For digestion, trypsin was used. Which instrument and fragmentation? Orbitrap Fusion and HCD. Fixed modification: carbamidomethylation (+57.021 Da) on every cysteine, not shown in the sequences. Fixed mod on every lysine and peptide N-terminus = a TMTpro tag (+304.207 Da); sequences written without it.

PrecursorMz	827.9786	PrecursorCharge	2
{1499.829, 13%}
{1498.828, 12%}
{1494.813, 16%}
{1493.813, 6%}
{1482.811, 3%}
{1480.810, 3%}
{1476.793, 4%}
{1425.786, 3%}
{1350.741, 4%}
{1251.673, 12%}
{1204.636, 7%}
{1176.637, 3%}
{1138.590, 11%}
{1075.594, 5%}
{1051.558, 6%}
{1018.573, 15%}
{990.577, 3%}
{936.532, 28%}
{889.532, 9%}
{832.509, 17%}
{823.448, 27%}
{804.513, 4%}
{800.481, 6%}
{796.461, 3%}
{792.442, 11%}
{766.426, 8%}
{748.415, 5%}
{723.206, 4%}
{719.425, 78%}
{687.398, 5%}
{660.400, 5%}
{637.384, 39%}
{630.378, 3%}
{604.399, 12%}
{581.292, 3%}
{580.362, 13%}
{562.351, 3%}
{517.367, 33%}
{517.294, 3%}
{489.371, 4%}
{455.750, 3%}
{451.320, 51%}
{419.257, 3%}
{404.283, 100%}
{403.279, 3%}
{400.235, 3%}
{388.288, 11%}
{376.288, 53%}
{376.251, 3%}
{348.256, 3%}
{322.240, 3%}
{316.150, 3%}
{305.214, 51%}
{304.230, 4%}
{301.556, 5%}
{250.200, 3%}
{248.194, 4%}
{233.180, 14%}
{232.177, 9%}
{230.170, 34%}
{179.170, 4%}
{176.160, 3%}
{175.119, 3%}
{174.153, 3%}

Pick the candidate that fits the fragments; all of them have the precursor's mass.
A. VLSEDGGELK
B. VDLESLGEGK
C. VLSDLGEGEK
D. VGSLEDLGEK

It's C: VLSDLGEGEK. The matched b and y ions number 8 for A, 6 for B, 18 for C and 8 for D.

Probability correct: 99%
Peak identities: 305.214 -> intact tag | 316.150 -> internal LSD | 376.288 -> a1 | 404.283 -> b1 | 451.320 -> y1 | 489.371 -> a2 | 517.367 -> b2 | 562.351 -> y2-H2O | 580.362 -> y2 | 604.399 -> b3 | 637.384 -> y3 | 719.425 -> b4 | 748.415 -> y4-H2O | 766.426 -> y4 | 804.513 -> a5 | 823.448 -> y5 | 832.509 -> b5 | 889.532 -> b6 | 936.532 -> y6 | 990.577 -> a7 | 1018.573 -> b7 | 1051.558 -> y7 | 1075.594 -> b8 | 1138.590 -> y8 | 1176.637 -> a9 | 1204.636 -> b9 | 1251.673 -> y9